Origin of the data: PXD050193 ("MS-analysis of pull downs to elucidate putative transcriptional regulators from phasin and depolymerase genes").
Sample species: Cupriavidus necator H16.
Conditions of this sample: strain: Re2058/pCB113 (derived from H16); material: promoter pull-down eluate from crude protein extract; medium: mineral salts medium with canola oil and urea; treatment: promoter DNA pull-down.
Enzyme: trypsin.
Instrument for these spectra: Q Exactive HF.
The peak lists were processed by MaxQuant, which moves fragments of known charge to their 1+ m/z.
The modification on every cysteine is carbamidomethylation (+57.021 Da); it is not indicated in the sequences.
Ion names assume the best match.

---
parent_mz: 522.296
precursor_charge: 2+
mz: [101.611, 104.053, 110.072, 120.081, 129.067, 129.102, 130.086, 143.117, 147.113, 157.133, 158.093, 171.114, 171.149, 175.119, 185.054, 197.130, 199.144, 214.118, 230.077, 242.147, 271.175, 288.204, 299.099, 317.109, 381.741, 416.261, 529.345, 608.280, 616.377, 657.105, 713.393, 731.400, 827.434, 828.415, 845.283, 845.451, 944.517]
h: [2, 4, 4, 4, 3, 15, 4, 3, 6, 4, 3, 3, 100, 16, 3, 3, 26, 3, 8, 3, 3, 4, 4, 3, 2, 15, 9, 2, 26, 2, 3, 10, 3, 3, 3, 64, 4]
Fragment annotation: 129.067 is internal GA; 143.117 is internal IG-CO; 158.093 is y1-NH3; 171.114 is internal IG; 171.149 is a2; 175.119 is y1; 199.144 is b2; 214.118 is internal VN; 230.077 is internal ND; 271.175 is y2-NH3; 288.204 is y2; 299.099 is internal NDS-H2O; 317.109 is internal NDS; 416.261 is y4; 529.345 is y5; 616.377 is y6; 713.393 is y7-H2O; 731.400 is y7; 827.434 is y8-H2O; 828.415 is y8-NH3; 845.451 is y8; 944.517 is y9
Top candidate: VVNDSIGALR [near certain, 99%]
Modifications: none; Calculated monoisotopic mass: 1042.5771 Da; Cleavages seen: 8 of 9; Precursor neutral mass: 1042.577 Da; Stretches of unproven order: G7-A8